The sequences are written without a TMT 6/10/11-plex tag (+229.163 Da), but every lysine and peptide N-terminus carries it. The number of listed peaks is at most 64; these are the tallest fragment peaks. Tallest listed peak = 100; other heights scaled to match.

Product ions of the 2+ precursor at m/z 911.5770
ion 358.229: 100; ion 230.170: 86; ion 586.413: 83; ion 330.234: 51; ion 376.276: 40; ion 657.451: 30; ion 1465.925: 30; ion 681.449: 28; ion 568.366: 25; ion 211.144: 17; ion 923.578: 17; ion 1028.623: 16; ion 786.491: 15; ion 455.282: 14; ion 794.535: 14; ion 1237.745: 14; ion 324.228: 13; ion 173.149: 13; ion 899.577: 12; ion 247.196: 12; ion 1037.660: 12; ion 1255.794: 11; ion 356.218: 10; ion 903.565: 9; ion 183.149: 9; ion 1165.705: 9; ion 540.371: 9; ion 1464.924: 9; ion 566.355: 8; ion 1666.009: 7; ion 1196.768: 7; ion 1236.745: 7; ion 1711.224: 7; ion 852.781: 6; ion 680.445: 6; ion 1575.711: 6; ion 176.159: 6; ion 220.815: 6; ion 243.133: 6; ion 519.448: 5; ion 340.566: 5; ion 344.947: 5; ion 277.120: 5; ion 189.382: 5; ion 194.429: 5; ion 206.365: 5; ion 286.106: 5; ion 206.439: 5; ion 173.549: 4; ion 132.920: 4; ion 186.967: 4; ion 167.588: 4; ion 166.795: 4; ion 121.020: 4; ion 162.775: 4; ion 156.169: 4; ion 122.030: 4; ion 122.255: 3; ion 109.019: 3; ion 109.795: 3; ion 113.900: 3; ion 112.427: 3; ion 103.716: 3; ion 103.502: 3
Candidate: QPILLELEAPLK [very high, 99%]
Modified residues: only the fixed ones
Theoretical neutral mass: 1821.1381 Da
Explained intensity: 71%
Cleavages seen: 10 of 11
Neutral mass: 1821.139 Da
Specificity: one end was not made by the enzyme
Order not shown by the fragments: P10-L11
Peak annotations:
358.23	b1
230.17	cleaved tag
586.41	y3
330.23	a1
376.28	y1
657.45	y4
681.45	b4
568.37	b3
211.14	internal-PI
923.58	b6
1028.62	y7
786.49	y5
455.28	b2
794.54	b5
324.23	internal-PIL
899.58	y6
356.22	internal-LLE
183.15	internal-PI-28
1165.71	b8
540.37	a3
1464.92	y11
566.36	internal-PILLE
1236.75	b9
243.13	internal-LE

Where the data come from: Sample from Canis lupus familiaris. Digestion protease: trypsin. The measurements were made on Orbitrap Fusion Lumos.